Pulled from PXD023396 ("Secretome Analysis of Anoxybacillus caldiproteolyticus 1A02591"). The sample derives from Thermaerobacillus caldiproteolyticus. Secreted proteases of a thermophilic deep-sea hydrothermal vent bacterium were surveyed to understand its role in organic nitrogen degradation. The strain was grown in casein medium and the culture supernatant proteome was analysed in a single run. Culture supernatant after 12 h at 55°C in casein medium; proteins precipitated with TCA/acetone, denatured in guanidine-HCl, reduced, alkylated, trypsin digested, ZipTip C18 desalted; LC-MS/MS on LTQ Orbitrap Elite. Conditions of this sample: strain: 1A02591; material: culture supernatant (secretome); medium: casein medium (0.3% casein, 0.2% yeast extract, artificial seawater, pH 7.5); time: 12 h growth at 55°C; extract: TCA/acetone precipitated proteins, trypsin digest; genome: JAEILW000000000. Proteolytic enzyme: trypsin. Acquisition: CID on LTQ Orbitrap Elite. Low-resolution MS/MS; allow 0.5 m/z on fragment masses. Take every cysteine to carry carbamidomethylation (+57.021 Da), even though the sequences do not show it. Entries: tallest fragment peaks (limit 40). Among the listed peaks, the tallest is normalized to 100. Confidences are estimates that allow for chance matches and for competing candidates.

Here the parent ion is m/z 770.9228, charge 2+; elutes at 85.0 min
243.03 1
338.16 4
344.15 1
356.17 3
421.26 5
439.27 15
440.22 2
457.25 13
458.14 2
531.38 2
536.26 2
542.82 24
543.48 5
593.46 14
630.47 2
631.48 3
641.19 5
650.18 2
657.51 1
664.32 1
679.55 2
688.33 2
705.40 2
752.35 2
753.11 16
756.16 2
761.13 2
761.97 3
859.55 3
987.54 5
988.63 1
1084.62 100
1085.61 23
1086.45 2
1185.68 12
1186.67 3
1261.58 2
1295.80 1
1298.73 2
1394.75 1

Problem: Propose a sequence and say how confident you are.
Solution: EILTPGANDVWVVK, 99%

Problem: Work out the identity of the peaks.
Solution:
m/z 338.16: b3-H2O
m/z 356.17: b3
m/z 421.26: y7-H2O^2
m/z 439.27: b4-H2O
m/z 440.22: b4-H2O+i
m/z 457.25: b4
m/z 458.14: b4+i
m/z 531.38: y4
m/z 542.82: y10^2
m/z 593.46: y11^2 or b6-H2O
m/z 630.47: y5
m/z 650.18: y12^2
m/z 761.97: prec-H2O^2
m/z 859.55: y7
m/z 987.54: y9
m/z 988.63: y9+i
m/z 1084.62: y10
m/z 1085.61: y10+i
m/z 1185.68: y11
m/z 1186.67: y11+i
m/z 1298.73: y12

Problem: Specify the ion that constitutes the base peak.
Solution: The signal at m/z 1084.62 is annotated y10: the last 10 residues (PGANDVWVVK), charge 1+.

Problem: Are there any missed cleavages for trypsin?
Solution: Missed sites: 0.

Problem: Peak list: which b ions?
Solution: b3 and b4.

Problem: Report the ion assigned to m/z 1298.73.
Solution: m/z 1298.73 is due to y12, that is, the last 12 residues (LTPGANDVWVVK), charge 1+.